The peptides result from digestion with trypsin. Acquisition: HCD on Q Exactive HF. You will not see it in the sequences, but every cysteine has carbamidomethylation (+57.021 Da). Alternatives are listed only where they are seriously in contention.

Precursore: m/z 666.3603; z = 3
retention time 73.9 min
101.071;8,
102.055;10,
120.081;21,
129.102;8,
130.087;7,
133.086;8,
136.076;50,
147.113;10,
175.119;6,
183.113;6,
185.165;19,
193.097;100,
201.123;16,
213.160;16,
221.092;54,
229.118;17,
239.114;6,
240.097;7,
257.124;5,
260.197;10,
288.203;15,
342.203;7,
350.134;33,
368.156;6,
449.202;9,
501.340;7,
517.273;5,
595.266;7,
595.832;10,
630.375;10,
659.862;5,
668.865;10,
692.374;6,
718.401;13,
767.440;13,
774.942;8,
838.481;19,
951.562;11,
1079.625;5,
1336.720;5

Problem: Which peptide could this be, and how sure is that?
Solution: GYEVIVEQQIAHELQLK, 99%

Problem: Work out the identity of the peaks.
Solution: imm. Q at 101.071; imm. E at 102.055; y1-H2O at 129.102; y1-NH3 at 130.087; imm. Y at 136.076; y1 at 147.113; int. VI-CO at 185.165; a2 at 193.097; int. EV-CO at 201.123; int. VI at 213.160; b2 at 221.092; int. EV at 229.118; int. QQ at 257.124; y2 at 260.197; int. EVI at 342.203; b3 at 350.134; b4 at 449.202; y4 at 501.340; y10-NH3²⁺ at 595.832; y11-H2O²⁺ at 659.862; y11²⁺ at 668.865; y12²⁺ at 718.401; y6 at 767.440; y13²⁺ at 774.942; y7 at 838.481; y8 at 951.562; y9 at 1079.625; y11 at 1336.720

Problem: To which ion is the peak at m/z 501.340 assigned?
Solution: The peak at m/z 501.340 belongs to y4, i.e. the last 4 residues (LQLK), charge 1+.